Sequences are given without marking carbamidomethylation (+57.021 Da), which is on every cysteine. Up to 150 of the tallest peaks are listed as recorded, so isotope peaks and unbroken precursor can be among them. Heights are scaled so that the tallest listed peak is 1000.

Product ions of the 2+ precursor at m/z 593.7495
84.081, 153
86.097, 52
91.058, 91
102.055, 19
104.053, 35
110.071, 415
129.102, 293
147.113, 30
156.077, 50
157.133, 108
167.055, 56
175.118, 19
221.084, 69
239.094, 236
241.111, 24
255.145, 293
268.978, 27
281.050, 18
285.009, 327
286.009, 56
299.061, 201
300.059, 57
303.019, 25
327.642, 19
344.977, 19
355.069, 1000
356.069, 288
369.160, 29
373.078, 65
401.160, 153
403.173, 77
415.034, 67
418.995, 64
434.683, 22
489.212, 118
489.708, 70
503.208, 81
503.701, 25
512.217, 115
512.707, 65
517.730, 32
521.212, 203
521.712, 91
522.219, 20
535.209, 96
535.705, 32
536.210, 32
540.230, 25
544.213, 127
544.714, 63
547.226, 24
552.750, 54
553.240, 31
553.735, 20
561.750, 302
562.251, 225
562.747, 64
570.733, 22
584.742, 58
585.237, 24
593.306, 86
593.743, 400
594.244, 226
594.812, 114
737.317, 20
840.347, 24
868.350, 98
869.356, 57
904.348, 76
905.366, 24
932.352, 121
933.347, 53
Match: MRDHNM[Oxidation]MHV 95%
Modifications: oxidation on M6 | Elemental formula: C46H75N17O14S3 | Monoisotopic mass: 1185.4842 Da | Error: +0.2 ppm | Intensity explained: 26% | From protein: Uncharacterized protein (A0A7M7TCF4) | Position in protein: 774-782 | Protein's organism: Nasonia vitripennis | Residues whose order the peaks leave open: M1-D3
Explained peaks:
imm. M: 104.053
imm. H: 110.071
y2: 255.145
b5++: 327.642
b6++: 401.160
b3: 403.173
b8++: 535.209
b4: 540.230
prec-CH4SO++: 561.750
prec-CH4SO++ iso1: 562.251
prec-H2O++: 584.742
b6-CH4SO: 737.317
b7-CH4SO: 868.350
b7-CH4SO iso1: 869.356
b7: 932.352
b7 iso1: 933.347

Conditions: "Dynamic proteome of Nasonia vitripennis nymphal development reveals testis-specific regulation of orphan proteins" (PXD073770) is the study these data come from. The sample was obtained from Nasonia vitripennis. Proteins were cut into peptides with trypsin. The experiment used Q Exactive HF as its mass spectrometer.